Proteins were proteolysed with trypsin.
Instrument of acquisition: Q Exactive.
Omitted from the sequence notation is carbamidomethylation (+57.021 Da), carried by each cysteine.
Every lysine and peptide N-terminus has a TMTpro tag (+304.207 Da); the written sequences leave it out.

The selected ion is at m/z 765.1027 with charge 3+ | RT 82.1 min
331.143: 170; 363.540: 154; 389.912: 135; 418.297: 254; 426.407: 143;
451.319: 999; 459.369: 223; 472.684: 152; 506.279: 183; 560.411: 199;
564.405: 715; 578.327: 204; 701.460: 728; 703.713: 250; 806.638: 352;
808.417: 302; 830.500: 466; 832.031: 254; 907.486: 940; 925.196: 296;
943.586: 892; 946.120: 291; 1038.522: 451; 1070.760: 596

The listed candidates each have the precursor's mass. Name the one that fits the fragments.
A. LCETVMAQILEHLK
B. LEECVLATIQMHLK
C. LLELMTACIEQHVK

It's A: LCETVMAQILEHLK. Totals of matched b and y ions: 10 for A, 4 for B and 2 for C.

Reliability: 0.99
Peak annotations:
y1 +K 451.319
y2 +L 564.405
y3 +H 701.460
y4 +E 830.500
y5 +L 943.586
b1 +L 418.297
b2 +C 578.327
b4 +ET 808.417
b5 +V 907.486
b6 +M 1038.522
internal MAQ 331.143